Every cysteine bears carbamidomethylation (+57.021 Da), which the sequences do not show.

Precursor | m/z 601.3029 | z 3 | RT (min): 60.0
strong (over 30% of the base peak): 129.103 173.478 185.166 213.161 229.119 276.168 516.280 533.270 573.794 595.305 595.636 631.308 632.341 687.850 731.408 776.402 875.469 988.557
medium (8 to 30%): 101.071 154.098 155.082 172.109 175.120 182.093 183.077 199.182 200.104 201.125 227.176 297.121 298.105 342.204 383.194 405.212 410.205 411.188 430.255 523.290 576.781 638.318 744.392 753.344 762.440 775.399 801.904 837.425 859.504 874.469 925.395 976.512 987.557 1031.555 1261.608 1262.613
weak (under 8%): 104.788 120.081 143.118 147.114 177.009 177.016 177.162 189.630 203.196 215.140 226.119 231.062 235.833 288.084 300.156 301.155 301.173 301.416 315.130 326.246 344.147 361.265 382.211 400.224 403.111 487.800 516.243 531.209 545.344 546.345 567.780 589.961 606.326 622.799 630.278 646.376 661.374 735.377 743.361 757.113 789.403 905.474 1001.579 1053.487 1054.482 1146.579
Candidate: QADLLDDGDKVVQETR
Confidence in the match: 99%
Modified residues: none; Elemental formula: C74H124N22O30; Calculated monoisotopic mass: 1800.8854 Da; Error: +0.8 ppm; Cleavages seen: 14 of 15; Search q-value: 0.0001
Peak labels: 101.07 is a1, 172.11 is a2, 175.12 is y1, 182.09 is b2-H2O, 183.08 is b2-NH3, 199.18 is int(LL-CO), 200.10 is b2, 201.13 is int(DL-CO), 227.18 is int(LL), 229.12 is int(DL), 231.06 is int(DD), 276.17 is y2, 288.08 is int(DDG), 297.12 is b3-H2O, 298.11 is b3-NH3, 300.16 is int(ADL), 315.13 is b3, 342.20 is int(DLL), 344.15 is int(LDD), 400.22 is int(GDKV), 403.11 is int(DDGD), 405.21 is y3, 410.21 is b4-H2O, 411.19 is b4-NH3, 430.26 is y7^2, 516.24 is y4-NH3, 516.28 is y9^2, 523.29 is b5-H2O, 533.27 is y4, 573.79 is y10^2, 576.78 is b11-H2O^2, 595.31 is p-H2O^3, 595.64 is p-NH3^3, 622.80 is y11-NH3^2, 631.31 is y11^2, 632.34 is y5, 638.32 is b6-H2O, 687.85 is y12^2, 731.41 is y6, 744.39 is y13^2, 753.34 is b7-H2O, 801.90 is y14^2, 837.43 is y15^2, 859.50 is y7, 925.40 is b9-H2O, 1031.56 is y9, 1053.49 is b10-H2O, 1054.48 is b10-NH3, 1146.58 is y10, 1261.61 is y11, 1262.61 is y11 M+1
Likely also present: VLIVDDSALVR/2 at m/z 600.35, with 213.16 is b2, 326.25 is b3, 545.34 is y5, 775.40 is y7, 874.47 is y8, 987.56 is y9

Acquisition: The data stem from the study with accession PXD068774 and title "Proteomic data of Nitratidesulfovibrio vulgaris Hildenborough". In terms of species, the sample is from Nitratidesulfovibrio vulgaris str. Hildenborough. Sample details: strain: Hildenborough DSM 644; material: whole cell pellet; treatment: no sulfamethoxazole; dose: 0 µM; medium: hydrogen, acetate, sulfate; time: day 31, late stationary phase; extract: tryptic digest of crude extract. The peptides result from digestion with trypsin. Fragmentation: HCD; instrument: Orbitrap Fusion.